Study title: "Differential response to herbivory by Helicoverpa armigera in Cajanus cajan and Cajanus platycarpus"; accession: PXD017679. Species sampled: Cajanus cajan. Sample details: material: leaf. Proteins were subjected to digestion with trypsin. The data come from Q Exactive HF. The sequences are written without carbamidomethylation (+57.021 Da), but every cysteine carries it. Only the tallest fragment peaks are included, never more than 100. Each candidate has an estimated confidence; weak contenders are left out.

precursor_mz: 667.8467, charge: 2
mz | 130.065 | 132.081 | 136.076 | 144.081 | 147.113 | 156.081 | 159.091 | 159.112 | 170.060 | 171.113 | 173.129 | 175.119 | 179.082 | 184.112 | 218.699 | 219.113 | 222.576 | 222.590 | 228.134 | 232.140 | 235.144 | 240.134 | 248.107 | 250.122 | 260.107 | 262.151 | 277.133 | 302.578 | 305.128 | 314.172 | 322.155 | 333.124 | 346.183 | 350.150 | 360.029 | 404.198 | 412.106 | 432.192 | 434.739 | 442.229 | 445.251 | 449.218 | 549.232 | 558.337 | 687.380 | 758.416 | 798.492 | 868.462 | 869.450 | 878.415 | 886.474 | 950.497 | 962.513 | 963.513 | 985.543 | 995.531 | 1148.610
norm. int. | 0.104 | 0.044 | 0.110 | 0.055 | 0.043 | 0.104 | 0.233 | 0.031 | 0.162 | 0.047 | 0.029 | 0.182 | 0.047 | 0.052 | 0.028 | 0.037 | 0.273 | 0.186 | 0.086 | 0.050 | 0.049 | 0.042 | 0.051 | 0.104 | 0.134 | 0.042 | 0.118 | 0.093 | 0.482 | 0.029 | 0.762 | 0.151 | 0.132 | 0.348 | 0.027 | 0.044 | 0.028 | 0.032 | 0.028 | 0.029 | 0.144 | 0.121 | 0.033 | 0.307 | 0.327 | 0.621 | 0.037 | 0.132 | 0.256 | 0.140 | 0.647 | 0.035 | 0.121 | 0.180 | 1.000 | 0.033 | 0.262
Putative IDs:
1. WYVQAELVNGR (prob. 0.99)
Modified residues: none
Intensity explained: 64%
Bonds covered: 10 of 10
Protein match: Chlorophyll a-b binding protein, chloroplastic (KK1_031188, A0A151RXC9)
Protein positions: 90-100
Measured neutral mass: 1333.679 Da
Residues the ladder does not order: none
Peak identities: 175.119 y1 +R; 232.140 y2 +G; 346.183 y3 +N; 445.251 y4 +V; 558.337 y5 +L; 687.380 y6 +E; 758.416 y7 +A; 886.474 y8 +Q; 985.543 y9 +V; 1148.610 y10 +Y; 350.150 b2 +WY; 449.218 b3 +V; 868.462 y8-H2O; 869.450 y8-NH3; 434.739 y8-H2O²⁺; 322.155 a2; 228.134 internal VQ; 314.172 internal AEL; 442.229 internal QAEL; 136.076 Imm-Y; 159.091 Imm-W